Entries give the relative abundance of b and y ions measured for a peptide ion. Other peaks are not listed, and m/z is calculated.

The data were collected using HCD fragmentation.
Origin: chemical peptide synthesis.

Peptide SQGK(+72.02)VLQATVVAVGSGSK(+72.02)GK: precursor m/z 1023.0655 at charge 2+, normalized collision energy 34
147.113	11	y1
204.134	5	y2
216.098	34	b2
273.119	13	b3
404.250	15	y3
473.235	54	b4
491.282	4	y4
548.304	20	y5
572.304	24	b5
635.336	26	y6
685.388	8	b6
692.357	100	y7
791.426	55	y8
813.446	6	b7
862.463	68	y9
884.484	8	b8
961.531	47	y10
1060.600	24	y11
1161.647	40	y12
1232.684	51	y13
1360.743	28	y14
1473.827	44	y15
1572.896	17	y16

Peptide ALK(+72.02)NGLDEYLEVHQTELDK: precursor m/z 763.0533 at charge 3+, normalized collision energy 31
147.113	61	y1
185.128	70	b2
262.140	37	y2
375.224	34	y3
385.245	84	b3
392.714	4	b7^2
485.254	16	y8^2
499.287	10	b4
504.266	21	y4
549.775	3	y9^2
595.309	6	b10^2
605.314	36	y5
606.317	22	y10^2
659.830	3	b11^2
709.364	1	b12^2
733.373	12	y6
752.370	12	y12^2
784.420	20	b7
809.883	16	y13^2
866.425	63	y14^2
870.432	100	y7
892.447	4	b15^2
894.936	77	y15^2
951.958	39	y16^2
969.500	42	y8
1052.016	17	y17^2
1076.526	20	b9
1098.543	23	y9
1108.558	3	y18^2
1211.627	47	y10
1374.690	37	y11
1503.733	5	y12
1618.760	9	y13

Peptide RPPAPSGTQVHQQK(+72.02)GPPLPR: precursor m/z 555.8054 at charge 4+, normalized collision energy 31
127.584	1	b2^2
136.589	1	y2^2
175.119	11	y1
176.111	17	b3^2
211.629	3	b4^2
241.658	3	y4^2
254.161	13	b2
260.156	2	b5^2
272.172	21	y2
290.184	58	y5^2
303.672	2	b6^2
318.695	1	y6^2
332.182	2	b7^2
351.214	2	b3
382.706	9	b8^2
385.256	5	y3
418.753	6	y7^2
419.555	1	b12^3
422.251	83	b4
446.735	4	b9^2
462.241	1	b13^3
482.309	100	y4
482.782	1	y8^2
486.272	2	y12^3
496.270	3	b10^2
519.304	1	b5
528.946	8	b14^3
547.953	1	b15^3
564.799	12	b11^2
579.361	72	y5
600.323	9	y16^3
606.336	7	b6
615.341	17	y10^2
628.828	15	b12^2
636.383	57	y6
650.350	1	b18^3
656.353	1	y18^3
663.357	10	b7
664.875	13	y11^2
692.858	44	b13^2
728.905	6	y12^2
764.405	3	b8
779.428	10	y13^2
792.916	4	b14^2
807.939	13	y14^2
821.426	31	b15^2
836.499	8	y7
851.455	16	y15^2
892.464	5	b9
899.982	8	y16^2
935.500	1	y17^2
964.557	7	y8
991.532	5	b10
1092.616	7	y9
1128.591	3	b11
1229.675	3	y10
1256.649	1	b12
1328.743	1	y11
1384.708	1	b13
1641.846	1	b15

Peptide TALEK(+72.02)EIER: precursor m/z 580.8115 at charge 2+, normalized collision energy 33
173.092	50	b2
175.119	38	y1
373.706	10	y5^2
417.246	30	y3
493.756	25	b8^2
546.288	58	y4
746.404	50	y5
875.447	100	y6
988.531	38	y7
1059.568	2	y8

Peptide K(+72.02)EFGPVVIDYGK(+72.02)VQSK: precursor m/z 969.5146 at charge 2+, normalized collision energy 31
147.113	71	y1
234.145	23	y2
330.166	100	b2
362.203	18	y3
461.272	33	y4
477.234	54	b3
534.256	18	b4
610.814	10	b10^2
631.309	19	b5
661.388	13	y5
702.890	5	y12^2
718.409	52	y6
804.935	1	y14^2
869.457	7	y15^2
881.473	44	y7
996.500	46	y8
1057.556	9	b9
1109.584	67	y9
1208.652	33	y10
1220.620	28	b10
1277.641	1	b11
1307.721	12	y11
1404.773	11	y12
1461.795	35	y13
1477.757	3	b12
1608.863	6	y14
1737.906	3	y15

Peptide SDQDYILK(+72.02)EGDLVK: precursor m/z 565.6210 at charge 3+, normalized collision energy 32
147.113	72	y1
203.066	27	b2
246.181	18	y2
331.125	10	b3
359.265	26	y3
430.740	41	y7^2
446.152	46	b4
474.292	7	y4
518.253	2	b8^2
531.314	57	y5
609.215	43	b5
611.285	10	b10^2
660.356	89	y6
668.799	3	b11^2
722.299	32	b6
725.341	1	b12^2
774.875	3	b13^2
835.383	9	b7
860.472	100	y7
973.556	32	y8
1035.499	7	b8
1164.542	2	b9
1336.590	2	b11
1364.731	2	y11
1449.674	1	b12

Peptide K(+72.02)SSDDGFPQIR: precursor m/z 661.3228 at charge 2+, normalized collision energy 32
175.119	100	y1
288.155	60	b2
288.203	40	y2
303.124	11	b5^2
375.187	16	b3
474.233	34	y8^2
490.214	11	b4
513.314	91	y4
517.749	1	y9^2
561.265	3	y10^2
574.267	29	b10^2
605.241	13	b5
660.383	5	y5
717.404	44	y6
832.431	41	y7
906.384	4	b8
947.458	19	y8
1034.490	72	y9
1121.522	58	y10

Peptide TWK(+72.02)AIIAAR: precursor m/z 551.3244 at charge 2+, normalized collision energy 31
175.119	37	y1
246.156	29	y2
288.134	32	b2
317.193	18	y3
336.689	1	b5^2
407.761	4	y7^2
430.277	15	y4
488.250	13	b3
500.801	11	y8^2
543.361	18	y5
559.287	8	b4
614.398	81	y6
672.372	1	b5
785.456	2	b6
814.515	100	y7
927.530	1	b8
1000.594	1	y8

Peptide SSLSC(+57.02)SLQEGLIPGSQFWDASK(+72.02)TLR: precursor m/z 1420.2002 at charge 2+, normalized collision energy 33
175.119	6	y1
288.155	2	b3
288.203	3	y2
375.187	3	b4
389.251	3	y3
589.367	3	y4
676.399	4	y5
747.436	25	y6
862.463	6	y7
1048.542	5	y8
1049.457	2	b10
1195.611	4	y9
1323.669	2	y10
1410.701	2	y11
1467.723	3	y12
1564.775	100	y13
1677.859	11	y14
1790.944	2	y15
1847.965	6	y16
1977.008	2	y17

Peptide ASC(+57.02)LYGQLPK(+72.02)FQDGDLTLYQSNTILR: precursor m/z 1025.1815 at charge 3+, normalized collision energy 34
159.076	2	b2
175.119	26	y1
288.203	21	y2
401.287	8	y3
502.335	6	y4
616.378	12	y5
652.276	9	b6
703.410	45	y6
831.468	49	y7
876.898	4	b15^2
994.532	100	y8
1091.063	6	y18^2
1107.616	50	y9
1208.663	50	y10
1321.747	20	y11
1436.774	8	y12
1493.796	22	y13
1608.823	15	y14
1736.881	8	y15
1883.950	12	y16

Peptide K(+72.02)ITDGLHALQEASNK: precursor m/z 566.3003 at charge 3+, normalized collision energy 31
131.081	6	y2^2
147.113	100	y1
261.156	15	y2
314.207	32	b2
348.188	12	y3
395.209	2	y7^2
415.255	6	b3
419.225	48	y4
419.227	48	b7^2
454.745	5	b8^2
499.257	34	y9^2
530.282	4	b4
548.267	36	y5
555.799	2	y10^2
575.317	9	b10^2
584.309	23	y11^2
587.304	5	b5
639.838	1	b11^2
641.823	13	y12^2
675.357	10	b12^2
676.326	9	y6
692.347	79	y13^2
700.388	3	b6
748.889	15	y14^2
789.410	40	y7
860.447	25	y8
908.484	3	b8
997.506	9	y9
1110.590	1	y10
1149.626	1	b10
1167.612	2	y11

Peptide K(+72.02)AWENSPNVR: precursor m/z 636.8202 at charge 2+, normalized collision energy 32
175.119	13	y1
272.160	55	b2
274.187	2	y2
351.166	1	b5^2
388.230	3	y3
458.240	31	b3
485.283	32	y4
501.244	3	y8^2
536.762	1	y9^2
572.315	23	y5
587.282	6	b4
686.358	51	y6
701.325	1	b5
788.357	2	b6
815.401	52	y7
885.410	1	b7
999.453	1	b8
1001.480	100	y8
1072.517	26	y9

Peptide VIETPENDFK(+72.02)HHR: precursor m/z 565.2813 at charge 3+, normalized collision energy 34
175.119	72	y1
213.160	25	b2
225.122	11	y3^2
312.178	31	y2
342.202	3	b3
398.714	3	y5^2
449.237	26	y3
456.228	4	y6^2
513.249	10	y7^2
577.771	9	y8^2
626.297	100	y9^2
649.353	14	y4
676.821	24	y10^2
741.342	12	y11^2
796.421	23	y5
797.884	3	y12^2
911.448	20	y6
1025.491	16	y7
1154.534	12	y8
1251.587	24	y9